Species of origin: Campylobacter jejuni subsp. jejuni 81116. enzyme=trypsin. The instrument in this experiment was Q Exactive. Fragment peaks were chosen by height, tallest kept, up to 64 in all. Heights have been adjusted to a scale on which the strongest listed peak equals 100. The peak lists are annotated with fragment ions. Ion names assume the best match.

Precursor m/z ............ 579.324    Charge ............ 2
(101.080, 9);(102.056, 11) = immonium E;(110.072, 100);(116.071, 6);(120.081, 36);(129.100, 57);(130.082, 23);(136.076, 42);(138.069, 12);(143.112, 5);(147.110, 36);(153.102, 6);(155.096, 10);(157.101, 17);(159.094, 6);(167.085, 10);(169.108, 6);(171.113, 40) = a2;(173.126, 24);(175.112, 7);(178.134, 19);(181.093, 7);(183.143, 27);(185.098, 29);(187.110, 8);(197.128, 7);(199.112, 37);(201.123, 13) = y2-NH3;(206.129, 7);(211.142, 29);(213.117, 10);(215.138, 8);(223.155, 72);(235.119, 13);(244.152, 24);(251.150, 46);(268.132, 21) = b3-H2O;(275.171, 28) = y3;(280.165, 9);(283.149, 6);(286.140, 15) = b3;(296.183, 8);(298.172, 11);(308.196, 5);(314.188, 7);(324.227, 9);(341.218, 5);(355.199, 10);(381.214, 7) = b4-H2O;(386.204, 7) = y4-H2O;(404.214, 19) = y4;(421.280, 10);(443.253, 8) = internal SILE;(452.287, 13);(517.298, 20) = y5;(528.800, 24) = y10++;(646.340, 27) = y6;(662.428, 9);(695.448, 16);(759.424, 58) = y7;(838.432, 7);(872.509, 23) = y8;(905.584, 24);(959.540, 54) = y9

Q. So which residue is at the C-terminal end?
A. The residue is lysine (K).

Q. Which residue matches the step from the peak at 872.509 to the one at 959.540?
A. Between the peaks lies a gap of 87.031, matching serine (S), for which the residue mass is 87.032.

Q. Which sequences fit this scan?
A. TPSILEIEGAK
P(correct): 99%

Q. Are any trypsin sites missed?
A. None present.

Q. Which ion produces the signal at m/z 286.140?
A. The m/z 286.140 peak is b3, meaning the first 3 residues (TPS), charge 1+.